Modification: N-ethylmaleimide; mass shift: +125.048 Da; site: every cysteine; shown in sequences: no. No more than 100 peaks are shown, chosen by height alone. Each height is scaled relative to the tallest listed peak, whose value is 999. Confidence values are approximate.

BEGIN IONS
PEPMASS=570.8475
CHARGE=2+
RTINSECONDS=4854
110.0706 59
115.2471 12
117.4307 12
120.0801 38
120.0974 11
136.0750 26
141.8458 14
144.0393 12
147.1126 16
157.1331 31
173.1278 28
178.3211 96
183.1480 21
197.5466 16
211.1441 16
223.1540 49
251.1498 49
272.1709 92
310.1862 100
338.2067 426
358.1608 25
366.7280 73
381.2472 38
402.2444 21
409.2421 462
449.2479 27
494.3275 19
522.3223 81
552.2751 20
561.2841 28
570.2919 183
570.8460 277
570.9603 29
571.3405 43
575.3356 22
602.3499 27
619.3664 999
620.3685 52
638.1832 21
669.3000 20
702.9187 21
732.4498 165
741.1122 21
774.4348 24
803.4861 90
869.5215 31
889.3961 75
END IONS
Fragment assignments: 272.1709 [y2 +PR], 619.3664 [y5 +PLH], 310.1862 [y5++], 732.4498 [y6 +L], 366.7280 [y6++], 803.4861 [y7 +A], 402.2444 [y7++], 338.2067 [b3 +(pyro)-QLL], 409.2421 [b4 +A], 522.3223 [b5 +L], 869.5215 [b8 +PLH], 602.3499 [b6-NH3], 381.2472 [a4], 570.8460 [precursor++], 183.1480 [int(LP-CO)], 211.1441 [int(LP)], 223.1540 [int(LH-CO)], 251.1498 [int(LH)], 110.0706 [imm. H], 620.3685 [y5 isotope]
Best candidate: (pyro)-QLLALPLHPR
Match probability: 0.90
Elemental formula: C54H89N15O12 | Theoretical neutral mass: 1139.6815 Da | Precursor mass error: -0.9 ppm | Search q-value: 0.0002 | Observed mass: 1139.680 Da

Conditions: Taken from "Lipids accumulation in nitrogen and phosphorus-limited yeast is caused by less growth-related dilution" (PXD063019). The study's record names Yarrowia lipolytica and Rhodotorula toruloides. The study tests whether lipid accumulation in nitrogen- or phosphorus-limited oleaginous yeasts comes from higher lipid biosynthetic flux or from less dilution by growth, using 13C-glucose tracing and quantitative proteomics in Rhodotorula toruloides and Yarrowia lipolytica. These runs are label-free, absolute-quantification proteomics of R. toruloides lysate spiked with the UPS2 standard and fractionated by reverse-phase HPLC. Sample conditions: strain: IFO0880; material: cells; method: label-free data-dependent acquisition, Orbitrap Fusion Lumos. Digestion enzyme: trypsin. Fragmentation mode: HCD.